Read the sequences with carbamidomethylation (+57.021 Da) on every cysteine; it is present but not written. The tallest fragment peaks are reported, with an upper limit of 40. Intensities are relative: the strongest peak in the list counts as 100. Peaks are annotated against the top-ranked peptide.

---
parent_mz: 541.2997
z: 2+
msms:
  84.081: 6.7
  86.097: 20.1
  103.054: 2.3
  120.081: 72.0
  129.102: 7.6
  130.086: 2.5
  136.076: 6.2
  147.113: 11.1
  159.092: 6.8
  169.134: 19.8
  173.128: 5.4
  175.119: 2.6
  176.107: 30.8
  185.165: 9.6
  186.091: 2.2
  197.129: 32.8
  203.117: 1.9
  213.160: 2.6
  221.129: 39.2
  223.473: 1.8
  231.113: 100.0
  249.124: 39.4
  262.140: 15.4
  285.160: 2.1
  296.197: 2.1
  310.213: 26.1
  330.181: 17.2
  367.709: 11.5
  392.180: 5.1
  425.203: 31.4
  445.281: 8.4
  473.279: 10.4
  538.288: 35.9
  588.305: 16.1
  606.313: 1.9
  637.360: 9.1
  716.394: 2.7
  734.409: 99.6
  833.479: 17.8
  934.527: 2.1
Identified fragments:
84.081: Imm-K-NH3
86.097: Imm-L/I
120.081: Imm-F
129.102: y1-H2O
130.086: y1-NH3
136.076: Imm-Y
147.113: y1
169.134: VP-CO internal
185.165: VL-CO internal
197.129: VP internal
213.160: VL internal
221.129: a2
231.113: b2-H2O
249.124: b2
262.140: y2
296.197: VPV internal
310.213: PVL internal
330.181: b3-H2O
367.709: y6++
392.180: LYD internal
425.203: y3
473.279: PVLY internal
538.288: y4
588.305: PVLYD internal
637.360: y5
716.394: y6-H2O
734.409: y6
833.479: y7
934.527: y8
Ranked matches:
#1 FTVPVLYDK (prob. 0.99)
Modifications: none
Formula: C53H80N10O14
Explained intensity: 91%
Bonds covered: 8 of 8
Measured neutral mass: 1080.585 Da
Residues the ladder does not order: none

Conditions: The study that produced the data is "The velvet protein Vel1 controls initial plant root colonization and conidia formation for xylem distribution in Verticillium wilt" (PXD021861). Sampled organism(s): Verticillium dahliae JR2. The study characterises the four velvet proteins of the plant-pathogenic fungus Verticillium dahliae (Vel1, Vel2, Vel3, Vos1) in development, secondary metabolism and tomato infection. For the proteomics part, GFP-tagged velvet proteins were affinity-purified from vegetative mycelium with GFP-Trap beads and compared with free GFP and wild-type controls to find interaction partners. Cleavage enzyme: trypsin. Measured on Q Exactive HF. Charge deconvolution was applied to those fragments whose charge was readable.